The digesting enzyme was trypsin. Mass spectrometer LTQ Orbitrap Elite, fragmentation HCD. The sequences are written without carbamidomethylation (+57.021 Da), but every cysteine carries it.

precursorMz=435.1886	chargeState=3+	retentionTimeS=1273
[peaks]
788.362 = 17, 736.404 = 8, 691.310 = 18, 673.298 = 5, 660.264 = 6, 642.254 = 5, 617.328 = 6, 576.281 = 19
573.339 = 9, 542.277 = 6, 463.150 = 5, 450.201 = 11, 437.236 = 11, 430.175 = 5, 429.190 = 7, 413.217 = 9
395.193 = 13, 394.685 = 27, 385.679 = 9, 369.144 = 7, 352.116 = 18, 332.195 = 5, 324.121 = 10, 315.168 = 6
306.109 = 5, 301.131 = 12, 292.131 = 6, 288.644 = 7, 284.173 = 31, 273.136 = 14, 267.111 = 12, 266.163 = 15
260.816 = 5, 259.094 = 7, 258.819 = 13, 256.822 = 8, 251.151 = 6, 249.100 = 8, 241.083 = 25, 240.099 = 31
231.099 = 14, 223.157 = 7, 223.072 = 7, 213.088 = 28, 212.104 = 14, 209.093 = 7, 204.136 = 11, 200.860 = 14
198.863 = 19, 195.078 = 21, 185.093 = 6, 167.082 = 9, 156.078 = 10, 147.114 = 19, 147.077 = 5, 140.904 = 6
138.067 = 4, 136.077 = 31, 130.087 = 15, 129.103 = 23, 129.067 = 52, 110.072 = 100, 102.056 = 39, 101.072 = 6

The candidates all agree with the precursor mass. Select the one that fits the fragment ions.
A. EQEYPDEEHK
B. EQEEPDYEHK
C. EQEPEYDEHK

Chosen: B (EQEEPDYEHK). Matching the b and y ions to the spectrum gives 3 for A, 8 for B and 4 for C.

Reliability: very strong
Ions assigned: 101.072 is Q immonium | 102.056 is a1 | 110.072 is H immonium | 129.103 is y1-H2O | 130.087 is y1-NH3 | 136.077 is Y immonium | 147.114 is y1 | 185.093 is internal-PD-CO | 213.088 is internal-PD | 231.099 is internal-EE-CO | 240.099 is b2-H2O | 241.083 is b2-NH3 | 249.100 is internal-EH-H2O | 259.094 is internal-EE | 266.163 is y2-H2O | 267.111 is internal-EH | 284.173 is y2 | 288.644 is y4++ | 369.144 is b3-H2O | 385.679 is y6-H2O++ | 394.685 is y6++ | 413.217 is y3 | 430.175 is internal-YEH | 450.201 is y7-H2O++ | 576.281 is y4 | 642.254 is internal-PDYEH | 673.298 is y5-H2O | 691.310 is y5 | 788.362 is y6